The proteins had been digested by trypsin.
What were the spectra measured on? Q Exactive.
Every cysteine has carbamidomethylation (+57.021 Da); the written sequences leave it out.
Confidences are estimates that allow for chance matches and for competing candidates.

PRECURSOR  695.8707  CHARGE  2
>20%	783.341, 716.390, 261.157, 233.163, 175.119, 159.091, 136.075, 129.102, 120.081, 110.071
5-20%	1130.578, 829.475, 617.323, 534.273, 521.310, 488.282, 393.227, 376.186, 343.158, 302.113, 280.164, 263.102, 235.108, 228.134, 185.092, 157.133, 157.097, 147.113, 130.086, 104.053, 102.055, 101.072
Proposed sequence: LFDWLVENINK
Reliability: 99%
Theoretical neutral mass: 1389.7293 Da
Mass error: -1.7 ppm
Explained intensity: 65%
Backbone bonds with an ion: 8 of 10
Neutral mass: 1389.727 Da
Residues whose order the peaks leave open: L1-F2, N8-I9
Assigned peaks: 147.11: y1, 488.28: y4, 617.32: y5, 716.39: y6, 829.48: y7, 261.16: b2, 376.19: b3, 1130.58: b9, 129.10: y1-H2O, 130.09: y1-NH3, 233.16: a2, 228.13: NI internal, 235.11: FD-CO internal, 263.10: FD internal, 302.11: DW internal, 343.16: VEN internal, 102.06: Imm-E, 120.08: Imm-F, 159.09: Imm-W